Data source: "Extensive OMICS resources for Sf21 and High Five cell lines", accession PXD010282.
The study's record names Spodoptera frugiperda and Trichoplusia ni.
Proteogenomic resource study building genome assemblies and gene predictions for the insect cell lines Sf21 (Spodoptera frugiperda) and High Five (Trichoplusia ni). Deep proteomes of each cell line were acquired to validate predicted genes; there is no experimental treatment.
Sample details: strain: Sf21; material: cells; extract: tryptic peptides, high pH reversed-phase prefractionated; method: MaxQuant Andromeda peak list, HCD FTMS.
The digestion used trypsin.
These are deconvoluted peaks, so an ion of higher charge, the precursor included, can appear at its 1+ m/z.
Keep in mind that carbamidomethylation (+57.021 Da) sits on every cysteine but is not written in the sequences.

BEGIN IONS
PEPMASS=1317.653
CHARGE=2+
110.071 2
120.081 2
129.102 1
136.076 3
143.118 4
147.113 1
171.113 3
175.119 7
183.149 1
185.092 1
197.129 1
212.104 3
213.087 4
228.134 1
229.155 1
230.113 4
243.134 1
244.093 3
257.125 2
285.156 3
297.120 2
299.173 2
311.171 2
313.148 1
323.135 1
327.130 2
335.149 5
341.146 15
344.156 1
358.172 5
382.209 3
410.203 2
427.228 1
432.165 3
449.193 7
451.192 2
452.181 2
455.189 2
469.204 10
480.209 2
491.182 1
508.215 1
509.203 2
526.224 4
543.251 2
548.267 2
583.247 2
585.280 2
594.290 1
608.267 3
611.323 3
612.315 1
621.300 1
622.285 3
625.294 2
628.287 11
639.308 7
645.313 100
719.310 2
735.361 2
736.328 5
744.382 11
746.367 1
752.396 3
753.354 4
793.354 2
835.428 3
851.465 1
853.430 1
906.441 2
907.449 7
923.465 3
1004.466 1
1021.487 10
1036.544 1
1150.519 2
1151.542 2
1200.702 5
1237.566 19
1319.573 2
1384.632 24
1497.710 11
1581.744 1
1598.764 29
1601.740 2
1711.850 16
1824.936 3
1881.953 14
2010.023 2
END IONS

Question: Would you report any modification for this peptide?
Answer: Nope.

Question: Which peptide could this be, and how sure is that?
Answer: GLNPDQQGLITLFSENYVPVNCR (confidence 99%)

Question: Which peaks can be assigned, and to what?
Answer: y1 at 175.119; y2 at 335.149; y3 at 449.193; y4 at 548.267; y5 at 645.313; y6 at 744.382; y7 at 907.449; y8 at 1021.487; y10 at 1237.566; y11 at 1384.632; y12 at 1497.710; y13 at 1598.764; y14 at 1711.850; y15 at 1824.936; y16 at 1881.953; y17 at 2010.023; b2 at 171.113; b3 at 285.156; b4 at 382.209; b6 at 625.294; b7 at 753.354; b9 at 923.465; b10 at 1036.544; y3-NH3 at 432.165; y5-NH3 at 628.287; y8-NH3 at 1004.466; y13-NH3 at 1581.744; b5-NH3 at 480.209; b6-NH3 at 608.267; b7-NH3 at 736.328; b8-NH3 at 793.354; b9-NH3 at 906.441; a2 at 143.118; PD-CO internal at 185.092; VP internal at 197.129; NP internal at 212.104; PD internal at 213.087; LN internal at 228.134; DQ internal at 244.093; QQ internal at 257.125; QGL internal at 299.173; PVN internal at 311.171; NPD internal at 327.130; PDQ internal at 341.146; QQGL internal at 427.228; NPDQ internal at 455.189; PDQQ internal at 469.204; PDQQG internal at 526.224; PDQQGL internal at 639.308; immonium F at 120.081; immonium Y at 136.076

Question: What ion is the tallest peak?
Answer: At m/z 645.313: y5, corresponding to the last 5 residues (PVNCR), charge 1+.

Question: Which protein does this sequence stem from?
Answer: SFRICE_003133 (SFRICE_003133, A0A2H1W0G4, Spodoptera frugiperda), residues 117 to 139 (not unique: other genes encoding it, 1).

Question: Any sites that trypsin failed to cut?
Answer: There are none.

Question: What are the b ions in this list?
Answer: b2, b3, b4, b6, b7, b9 and b10.